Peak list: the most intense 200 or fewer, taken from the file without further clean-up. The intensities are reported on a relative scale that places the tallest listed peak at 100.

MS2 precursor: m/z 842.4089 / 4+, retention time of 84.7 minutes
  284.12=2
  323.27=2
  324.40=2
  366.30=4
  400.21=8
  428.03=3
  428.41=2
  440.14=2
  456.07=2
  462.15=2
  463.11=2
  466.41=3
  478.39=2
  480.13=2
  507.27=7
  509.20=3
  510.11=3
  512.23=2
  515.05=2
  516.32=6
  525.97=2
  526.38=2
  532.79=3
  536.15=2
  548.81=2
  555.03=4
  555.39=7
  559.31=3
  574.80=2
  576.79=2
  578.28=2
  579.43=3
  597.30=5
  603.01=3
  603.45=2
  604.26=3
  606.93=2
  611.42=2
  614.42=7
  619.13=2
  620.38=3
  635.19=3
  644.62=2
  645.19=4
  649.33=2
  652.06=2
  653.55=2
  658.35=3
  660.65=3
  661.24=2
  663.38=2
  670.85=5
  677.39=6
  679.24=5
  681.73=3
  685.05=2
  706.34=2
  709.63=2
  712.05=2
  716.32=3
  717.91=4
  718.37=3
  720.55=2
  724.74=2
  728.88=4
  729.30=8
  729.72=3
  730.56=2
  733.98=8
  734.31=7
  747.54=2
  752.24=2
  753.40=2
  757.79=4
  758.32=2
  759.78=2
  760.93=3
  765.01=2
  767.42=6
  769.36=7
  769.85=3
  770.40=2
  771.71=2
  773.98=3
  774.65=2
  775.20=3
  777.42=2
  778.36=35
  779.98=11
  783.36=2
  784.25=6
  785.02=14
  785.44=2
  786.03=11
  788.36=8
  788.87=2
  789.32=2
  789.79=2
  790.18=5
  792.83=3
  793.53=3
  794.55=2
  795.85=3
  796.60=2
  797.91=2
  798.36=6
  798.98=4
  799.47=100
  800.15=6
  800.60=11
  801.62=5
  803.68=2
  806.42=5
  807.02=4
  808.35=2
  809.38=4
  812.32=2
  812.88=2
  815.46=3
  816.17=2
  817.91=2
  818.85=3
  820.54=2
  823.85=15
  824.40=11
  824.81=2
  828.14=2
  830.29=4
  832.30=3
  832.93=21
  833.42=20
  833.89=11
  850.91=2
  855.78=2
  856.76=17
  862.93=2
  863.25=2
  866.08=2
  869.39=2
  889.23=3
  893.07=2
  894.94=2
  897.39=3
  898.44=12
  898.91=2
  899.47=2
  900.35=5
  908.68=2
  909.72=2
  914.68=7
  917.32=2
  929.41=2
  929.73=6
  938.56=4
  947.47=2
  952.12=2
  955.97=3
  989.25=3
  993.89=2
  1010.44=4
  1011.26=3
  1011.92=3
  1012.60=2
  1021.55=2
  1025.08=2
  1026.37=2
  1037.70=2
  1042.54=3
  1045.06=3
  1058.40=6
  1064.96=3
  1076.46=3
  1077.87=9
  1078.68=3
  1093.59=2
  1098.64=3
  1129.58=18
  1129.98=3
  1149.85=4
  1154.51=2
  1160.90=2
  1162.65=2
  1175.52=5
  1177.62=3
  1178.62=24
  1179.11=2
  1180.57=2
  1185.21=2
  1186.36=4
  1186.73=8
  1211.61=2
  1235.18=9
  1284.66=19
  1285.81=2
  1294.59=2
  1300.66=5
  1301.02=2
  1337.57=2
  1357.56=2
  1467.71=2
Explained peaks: 516.32 [y4], 799.47 [y7 +PGE], 898.44 [y8 +V], 729.30 [y14++], 832.93 [y16++ +AH], 1077.87 [b21++], 1178.62 [b24++ +GSG], 1235.18 [b25++ +L], 1284.66 [b26++ +V], 856.76 [b26+++], 823.85 [b25+++ or y16-H2O++]
Peptide candidates:
- AEGRPVVLADGSYASQTAHEDGSGLVPGEPMLR, 90%
PTMs: none
Chemical formula: C143H228N42O50S
Calculated mass: 3365.6310 Da
Precursor mass error: -7.3 ppm
Intensity explained: 26%
Backbone bonds with an ion: 7 of 32
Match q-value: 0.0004
Protein: Coatomer subunit beta (AB1Y20_001999, A0AB34JA88)
Protein positions: 499-531
Organism: Prymnesium parvum
Neutral mass: 3365.606 Da
Order not fixed by the main ion series: A1-T17, A18-H19, E20-D21, G22-G24, P27-E29, P30-R33

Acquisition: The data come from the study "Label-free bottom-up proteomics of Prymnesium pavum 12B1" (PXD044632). The sample was sourced from Prymnesium parvum. Peptides were generated by digestion with trypsin. Spectra were recorded on Orbitrap Fusion using CID fragmentation. Fragment m/z values are accurate only to about 0.5.